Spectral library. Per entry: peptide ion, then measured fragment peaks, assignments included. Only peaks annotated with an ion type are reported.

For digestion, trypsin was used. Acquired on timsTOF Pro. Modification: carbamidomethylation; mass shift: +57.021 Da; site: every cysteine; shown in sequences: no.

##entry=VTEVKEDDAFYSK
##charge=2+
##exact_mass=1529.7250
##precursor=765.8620
m/z | intensidade | atribuição
--- | --- | ---
330.163 | 38.13 | b3
601.284 | 27.26 | y10^2+
665.805 | 80.90 | y11^2+
716.328 | 92.89 | y12^2+
730.331 | 22.17 | y6
756.849 | 46.31 | precursor-18^2+
757.358 | 58.30 | precursor-17^2+
801.389 | 19.95 | b7
974.395 | 100.00 | y8
1102.505 | 35.47 | y9
//
Assignment confidence: confident

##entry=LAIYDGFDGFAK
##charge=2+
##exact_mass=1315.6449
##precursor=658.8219
m/z | intensidade | atribuição
--- | --- | ---
320.118 | 9.32 | int. DGF
392.175 | 4.48 | int. IYD
422.233 | 27.88 | y4
537.258 | 20.07 | y5
684.331 | 11.74 | y6
741.345 | 43.51 | y7
856.373 | 99.07 | y8
1019.431 | 100.00 | y9
1132.513 | 28.47 | y10
//
Assignment confidence: confident